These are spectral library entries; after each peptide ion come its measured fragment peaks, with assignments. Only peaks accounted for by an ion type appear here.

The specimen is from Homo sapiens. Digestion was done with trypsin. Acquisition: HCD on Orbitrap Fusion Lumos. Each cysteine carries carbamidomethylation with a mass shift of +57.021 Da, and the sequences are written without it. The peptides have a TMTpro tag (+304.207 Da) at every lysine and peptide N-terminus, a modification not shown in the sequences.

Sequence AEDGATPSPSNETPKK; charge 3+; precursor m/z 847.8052
(305.21;17) tag ion
(348.26;6) a1+
(376.25;21) b1+
(428.18;6) int. PSNE
(451.32;29) y1+
(490.84;38) y3++
(505.29;13) b2+
(529.23;6) int. PSNET
(541.37;18) y4++
(612.26;6) int. PSPSNE
(620.32;55) b3+
(677.34;18) b4+
(720.38;9) a5+
(748.38;49) b5+
(754.95;41) y8++
(821.43;10) a6+
(831.42;21) b6-H2O+
(838.48;6) y10-NH3++
(841.80;9) precursor-H2O+++
(842.14;25) precursor-NH3+++
(849.43;100) b6+
(897.52;5) y11++
(961.55;8) y13++
(980.68;73) y3+
(1005.52;6) a8+
(1015.50;7) b8-H2O+
(1033.51;29) b8+
(1081.72;15) y4+
(1210.77;10) y5+
(1508.90;10) y8+
(1509.89;13) y8+ iso1
(1692.98;8) y10+
(1693.99;10) y10+ iso1
Confidence: 0.99